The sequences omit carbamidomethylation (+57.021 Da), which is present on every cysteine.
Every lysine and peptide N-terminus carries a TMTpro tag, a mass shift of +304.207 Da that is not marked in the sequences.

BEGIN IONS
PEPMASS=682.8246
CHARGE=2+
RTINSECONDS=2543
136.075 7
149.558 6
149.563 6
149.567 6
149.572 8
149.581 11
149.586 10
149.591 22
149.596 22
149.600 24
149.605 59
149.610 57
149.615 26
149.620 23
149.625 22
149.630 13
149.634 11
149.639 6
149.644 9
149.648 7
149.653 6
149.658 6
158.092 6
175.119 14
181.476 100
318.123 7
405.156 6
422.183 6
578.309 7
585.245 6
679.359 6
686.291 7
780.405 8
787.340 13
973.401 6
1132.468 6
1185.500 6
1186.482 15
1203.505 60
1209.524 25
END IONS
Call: SGETTYSCR [90%]
Modifications: only the fixed ones; Elemental formula: C49[13C]7H90N14[15N]2O21S; Precursor error: -1.2 ppm; Intensity explained: 15%; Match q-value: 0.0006
Fragment ions: 175.12 = y1, 422.18 = y3, 585.25 = y4, 686.29 = y5, 787.34 = y6, 973.40 = y8, 578.31 = b3, 679.36 = b4, 780.41 = b5, 158.09 = y1-17, 318.12 = y2-17, 405.16 = y3-17, 136.08 = Imm-Y

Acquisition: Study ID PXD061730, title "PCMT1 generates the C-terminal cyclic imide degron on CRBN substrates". The study covers Homo sapiens and Mus musculus. Conditions of this sample: run type: fraction series; material: hippocampus; tmt channels: wild type and Crbn knockout mice (4 each); fraction: 10. Peptides were generated by digestion with trypsin. Tandem mass spectra were obtained on Orbitrap Eclipse by means of HCD fragmentation.